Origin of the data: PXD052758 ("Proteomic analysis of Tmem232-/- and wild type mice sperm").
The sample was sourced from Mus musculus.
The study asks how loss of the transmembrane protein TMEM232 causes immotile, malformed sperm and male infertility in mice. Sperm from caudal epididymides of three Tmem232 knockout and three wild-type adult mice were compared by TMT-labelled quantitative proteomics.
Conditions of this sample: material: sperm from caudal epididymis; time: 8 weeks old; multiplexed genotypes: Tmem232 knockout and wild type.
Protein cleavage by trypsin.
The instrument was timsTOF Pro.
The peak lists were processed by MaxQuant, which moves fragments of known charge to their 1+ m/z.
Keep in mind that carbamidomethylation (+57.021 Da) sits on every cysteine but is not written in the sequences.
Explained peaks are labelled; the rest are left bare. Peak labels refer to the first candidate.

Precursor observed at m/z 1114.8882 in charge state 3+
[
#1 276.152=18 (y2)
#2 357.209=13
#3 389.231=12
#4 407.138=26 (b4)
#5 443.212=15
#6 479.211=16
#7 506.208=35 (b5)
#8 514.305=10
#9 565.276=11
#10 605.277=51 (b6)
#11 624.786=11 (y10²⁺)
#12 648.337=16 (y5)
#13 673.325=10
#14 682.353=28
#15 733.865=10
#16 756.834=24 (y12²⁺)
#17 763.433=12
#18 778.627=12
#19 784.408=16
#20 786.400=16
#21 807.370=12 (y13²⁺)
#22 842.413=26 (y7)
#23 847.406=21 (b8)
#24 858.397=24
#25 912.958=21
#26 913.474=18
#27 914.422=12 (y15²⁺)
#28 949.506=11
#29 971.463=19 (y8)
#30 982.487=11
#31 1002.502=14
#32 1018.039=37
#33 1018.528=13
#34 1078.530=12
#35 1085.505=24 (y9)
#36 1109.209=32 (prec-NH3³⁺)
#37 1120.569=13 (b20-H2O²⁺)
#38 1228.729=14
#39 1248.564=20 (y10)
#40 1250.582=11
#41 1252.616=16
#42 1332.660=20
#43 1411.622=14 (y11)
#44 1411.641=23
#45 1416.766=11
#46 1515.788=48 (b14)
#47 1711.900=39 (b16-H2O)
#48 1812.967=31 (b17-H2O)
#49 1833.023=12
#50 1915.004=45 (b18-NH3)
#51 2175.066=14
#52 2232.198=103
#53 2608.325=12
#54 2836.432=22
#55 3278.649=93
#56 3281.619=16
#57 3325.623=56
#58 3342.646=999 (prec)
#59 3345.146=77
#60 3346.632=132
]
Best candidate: MGAM[Oxidation]VVELKENLLALTTTYYNEGHCVLEK 0.65; alternatively M[Oxidation]GAMVVELKENLLALTTTYYNEGHCVLEK 0.30
Localization is not certain.
Source protein: Epididymal-specific lipocalin-5 (Lcn5, A2AJB7) | Protein positions: 65-93 | Organism: Mus musculus